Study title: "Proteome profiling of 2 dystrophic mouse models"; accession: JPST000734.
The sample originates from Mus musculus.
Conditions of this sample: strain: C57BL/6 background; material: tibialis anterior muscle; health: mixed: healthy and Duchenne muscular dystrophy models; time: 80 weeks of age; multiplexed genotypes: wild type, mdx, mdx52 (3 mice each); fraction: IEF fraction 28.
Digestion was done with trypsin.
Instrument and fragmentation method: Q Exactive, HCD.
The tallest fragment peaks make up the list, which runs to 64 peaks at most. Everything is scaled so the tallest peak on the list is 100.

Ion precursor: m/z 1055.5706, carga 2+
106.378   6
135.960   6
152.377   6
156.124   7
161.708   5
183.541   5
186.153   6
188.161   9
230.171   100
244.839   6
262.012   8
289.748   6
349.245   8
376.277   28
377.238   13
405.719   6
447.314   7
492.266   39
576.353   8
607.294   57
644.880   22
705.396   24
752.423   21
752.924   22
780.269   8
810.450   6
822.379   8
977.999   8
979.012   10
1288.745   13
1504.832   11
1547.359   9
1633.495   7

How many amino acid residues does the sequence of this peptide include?
12 residues.

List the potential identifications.
[TMT6plex]-FDDTNPEK[TMT6plex]EEAK[TMT6plex] [99%]

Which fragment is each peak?
230.171 is tag ion, 349.245 is a1, 376.277 is y1, 377.238 is b1, 447.314 is y2, 492.266 is b2, 576.353 is y3, 607.294 is b3, 644.880 is y7++, 705.396 is y4, 752.423 is y9++, 752.924 is y9++ 13C, 822.379 is b5, 1288.745 is y7